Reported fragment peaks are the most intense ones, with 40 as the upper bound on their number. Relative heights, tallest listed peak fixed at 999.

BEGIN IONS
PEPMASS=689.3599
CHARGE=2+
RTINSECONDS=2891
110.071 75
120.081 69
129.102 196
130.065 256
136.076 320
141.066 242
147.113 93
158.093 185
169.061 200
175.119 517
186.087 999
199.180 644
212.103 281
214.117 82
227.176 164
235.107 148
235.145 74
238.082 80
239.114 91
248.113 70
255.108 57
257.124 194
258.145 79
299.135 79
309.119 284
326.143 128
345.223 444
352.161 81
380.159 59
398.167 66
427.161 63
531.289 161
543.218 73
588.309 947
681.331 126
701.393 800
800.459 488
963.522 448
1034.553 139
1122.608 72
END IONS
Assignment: ANASAYVIGGEGIR
Confidence: very strong
Formula: C59H96N18O20; Calculated monoisotopic mass: 1376.7048 Da; Mass error: +0.3 ppm; Explained intensity: 66%; Taxon: Priestia megaterium; Stretches of unproven order: A1-N2, G10-E11, G12-I13
Assignments:
186.087: b(2)
588.309: y(6)
701.393: y(7)
175.119: y(1)
800.459: y(8)
963.522: y(9)
345.223: y(3)
136.076: Y immonium
169.061: b(2)-NH3
257.124: b(3)
158.093: a(2)
531.289: y(5)
235.107: internal AY
1034.553: y(10)
326.143: b(4)-H2O
239.114: b(3)-H2O
398.167: b(5)-NH3

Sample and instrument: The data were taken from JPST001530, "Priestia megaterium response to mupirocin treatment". The material is from Priestia megaterium NBRC 15308 = ATCC 14581. Conditions of this sample: strain: NBRC 15308 (ATCC 14581). The proteins had been digested by trypsin. Data acquired on Q Exactive.